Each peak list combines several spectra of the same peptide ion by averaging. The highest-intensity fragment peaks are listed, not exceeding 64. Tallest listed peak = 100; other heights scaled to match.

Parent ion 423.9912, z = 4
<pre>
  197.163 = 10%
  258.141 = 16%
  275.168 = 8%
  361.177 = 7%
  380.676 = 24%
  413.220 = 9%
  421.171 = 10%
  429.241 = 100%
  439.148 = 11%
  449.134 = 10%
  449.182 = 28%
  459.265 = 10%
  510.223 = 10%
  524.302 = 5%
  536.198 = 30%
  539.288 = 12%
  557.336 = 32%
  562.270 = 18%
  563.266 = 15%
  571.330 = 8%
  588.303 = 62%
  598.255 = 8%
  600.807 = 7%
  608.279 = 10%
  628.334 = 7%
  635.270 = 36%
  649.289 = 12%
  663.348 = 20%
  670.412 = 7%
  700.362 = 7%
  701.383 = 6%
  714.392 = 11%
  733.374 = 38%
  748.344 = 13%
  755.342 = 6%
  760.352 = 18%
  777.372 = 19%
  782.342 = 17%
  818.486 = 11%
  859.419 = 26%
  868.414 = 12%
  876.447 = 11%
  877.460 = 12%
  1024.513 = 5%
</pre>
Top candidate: KLPHGEDVFLKPGQK, probable
Mods: none
Formula: C78H125N21O21
Calculated monoisotopic mass: 1691.9359 Da
Bond coverage: 6 of 14
Assigned peaks: y2 (275.17); y4 (429.24); y5 (557.34); y6 (670.41); b7 (777.37); b8 (876.45); y2-NH3 (258.14); y11-NH3++ (600.81); b4-NH3 (459.27); b7-NH3 (760.35); b7-NH3++ (380.68); b8-NH3 (859.42); int(PHGE) (421.17); int(HGED) (439.15); int(PHGED) (536.20); int(PHGEDV) (635.27); b8 iso1 (877.46)

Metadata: The sample was prepared from Zea mays. Dissociation method: CID.